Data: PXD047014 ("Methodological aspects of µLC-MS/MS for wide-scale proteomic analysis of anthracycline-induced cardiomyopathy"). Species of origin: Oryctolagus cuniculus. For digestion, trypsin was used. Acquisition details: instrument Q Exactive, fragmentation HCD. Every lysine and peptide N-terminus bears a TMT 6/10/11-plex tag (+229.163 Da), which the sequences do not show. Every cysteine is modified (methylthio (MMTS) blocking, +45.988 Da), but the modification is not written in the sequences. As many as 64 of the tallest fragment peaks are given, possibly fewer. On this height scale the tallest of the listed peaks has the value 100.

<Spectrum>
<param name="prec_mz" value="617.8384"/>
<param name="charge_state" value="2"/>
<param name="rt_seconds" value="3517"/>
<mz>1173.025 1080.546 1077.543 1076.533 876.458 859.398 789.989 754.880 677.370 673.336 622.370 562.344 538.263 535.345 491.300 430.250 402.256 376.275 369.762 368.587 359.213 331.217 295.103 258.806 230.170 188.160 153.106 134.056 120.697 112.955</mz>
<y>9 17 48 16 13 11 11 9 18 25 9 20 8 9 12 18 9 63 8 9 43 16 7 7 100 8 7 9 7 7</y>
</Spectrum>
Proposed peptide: EAQDADK
Match probability: 99%
Precursor error: +1.3 ppm
Matched intensity: 63%
Cleavages seen: 6 of 6
Protein: NADH dehydrogenase [ubiquinone] 1 alpha subcomplex subunit 10, mitochondrial (NDUFA10, A0A5F9D9G8)
Species: Oryctolagus cuniculus
Order taken from the database: none
Ion assignments: 376.275: y1; 491.300: y2; 562.344: y3; 677.370: y4; 876.458: y6; 359.213: b1; 430.250: b2; 673.336: b4; 859.398: b6; 331.217: a1; 402.256: a2; 230.170: intact tag